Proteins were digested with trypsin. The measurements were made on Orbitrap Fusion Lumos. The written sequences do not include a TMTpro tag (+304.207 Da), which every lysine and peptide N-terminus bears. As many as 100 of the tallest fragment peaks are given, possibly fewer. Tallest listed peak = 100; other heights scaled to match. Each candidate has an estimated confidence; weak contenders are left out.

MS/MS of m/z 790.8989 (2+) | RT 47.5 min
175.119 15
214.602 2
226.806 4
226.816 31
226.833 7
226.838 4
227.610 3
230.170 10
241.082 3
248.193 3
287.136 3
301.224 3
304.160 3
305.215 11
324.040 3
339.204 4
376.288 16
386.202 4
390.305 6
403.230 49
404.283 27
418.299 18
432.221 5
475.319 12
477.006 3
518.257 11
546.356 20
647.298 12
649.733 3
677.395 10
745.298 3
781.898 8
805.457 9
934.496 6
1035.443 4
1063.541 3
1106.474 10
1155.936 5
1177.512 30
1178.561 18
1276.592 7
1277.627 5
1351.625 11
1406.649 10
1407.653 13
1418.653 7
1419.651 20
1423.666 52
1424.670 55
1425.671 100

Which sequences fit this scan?
VAAMQEEDVER
Confidence: 99%

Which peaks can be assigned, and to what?
ion	m/z
y1	175.12
y2-NH3	287.14
y2	304.16
whole tag	305.22
a1	376.29
y3-NH3	386.20
y3	403.23
b1	404.28
b2	475.32
y4	518.26
b3	546.36
y5	647.30
b4	677.40
parent-H2O(2+)	781.90
b5	805.46
b6	934.50
y8	1035.44
b7	1063.54
y9	1106.47
y10	1177.51
b8	1178.56
b9	1277.63

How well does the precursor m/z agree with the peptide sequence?
Using the theoretical m/z of 790.8991, one obtains an error of -0.3 ppm.

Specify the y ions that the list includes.
y1, y2, y3, y4, y5, y8, y9 and y10.

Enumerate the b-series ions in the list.
b1, b2, b3, b4, b5, b6, b7, b8 and b9.